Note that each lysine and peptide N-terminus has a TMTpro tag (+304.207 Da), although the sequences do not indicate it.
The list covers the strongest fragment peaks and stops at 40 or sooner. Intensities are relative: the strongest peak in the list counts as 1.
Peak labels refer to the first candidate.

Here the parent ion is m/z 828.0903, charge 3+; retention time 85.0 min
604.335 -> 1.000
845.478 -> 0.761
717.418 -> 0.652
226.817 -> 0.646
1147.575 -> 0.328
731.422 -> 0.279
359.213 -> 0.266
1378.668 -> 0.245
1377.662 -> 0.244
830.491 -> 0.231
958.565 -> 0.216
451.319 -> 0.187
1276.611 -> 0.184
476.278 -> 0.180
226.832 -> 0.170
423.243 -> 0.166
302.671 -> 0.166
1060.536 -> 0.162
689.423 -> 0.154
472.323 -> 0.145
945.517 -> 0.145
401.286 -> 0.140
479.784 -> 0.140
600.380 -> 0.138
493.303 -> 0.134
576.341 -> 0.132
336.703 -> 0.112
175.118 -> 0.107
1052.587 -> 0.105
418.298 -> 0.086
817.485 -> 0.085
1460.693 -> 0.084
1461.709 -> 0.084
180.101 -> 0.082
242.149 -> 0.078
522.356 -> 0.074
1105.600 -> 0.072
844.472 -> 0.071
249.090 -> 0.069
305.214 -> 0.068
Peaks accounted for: 175.118 (y1 +R), 401.286 (y3 +LI), 472.323 (y4 +A), 600.380 (y5 +Q), 731.422 (y6 +M), 830.491 (y7 +V), 945.517 (y8 +D), 1060.536 (y9 +D), 1147.575 (y10 +S), 1276.611 (y11 +E), 1377.662 (y12 +T), 476.278 (b2 +GN), 604.335 (b3 +Q), 717.418 (b4 +L), 845.478 (b5 +Q), 958.565 (b6 +L), 1105.600 (b7 +M[Oxidation]), 1460.693 (y13-CH4SO), 576.341 (a3), 689.423 (a4), 817.485 (a5), 242.149 (int QL), 249.090 (int M[Oxidation]T), 305.214 (tag ion), 1378.668 (y12 iso1), 1461.709 (y13-CH4SO iso1)
Best match: GNQLQLM[Oxidation]TESDDVMQALIR (0.99)
Modified residues: oxidation on M7 | Mass error: -1.5 ppm | Backbone bonds with an ion: 16 of 18 | Order not fixed by the main ion series: G1-N2

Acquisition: The proteins had been digested by trypsin. Spectra from Orbitrap Fusion Lumos.